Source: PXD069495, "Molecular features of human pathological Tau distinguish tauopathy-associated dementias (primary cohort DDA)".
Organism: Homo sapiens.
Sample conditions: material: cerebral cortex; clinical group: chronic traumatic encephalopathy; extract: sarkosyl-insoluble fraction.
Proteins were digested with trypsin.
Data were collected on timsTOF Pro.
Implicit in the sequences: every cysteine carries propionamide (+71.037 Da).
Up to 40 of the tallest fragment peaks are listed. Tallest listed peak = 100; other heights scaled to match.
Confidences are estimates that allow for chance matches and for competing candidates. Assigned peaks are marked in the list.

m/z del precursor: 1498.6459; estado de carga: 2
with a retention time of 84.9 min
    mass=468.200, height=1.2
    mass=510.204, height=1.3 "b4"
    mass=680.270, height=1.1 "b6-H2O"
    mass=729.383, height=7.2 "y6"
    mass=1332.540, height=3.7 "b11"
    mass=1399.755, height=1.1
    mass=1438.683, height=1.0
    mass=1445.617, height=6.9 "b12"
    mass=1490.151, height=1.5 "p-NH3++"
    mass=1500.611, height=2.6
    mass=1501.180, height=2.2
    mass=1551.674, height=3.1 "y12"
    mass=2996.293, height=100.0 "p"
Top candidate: SQMYSTDYDQILPDCYSWPEEVQK [tentative, 60%]; or anything else [tentative, 40%]
Neutral mass: 2995.277 Da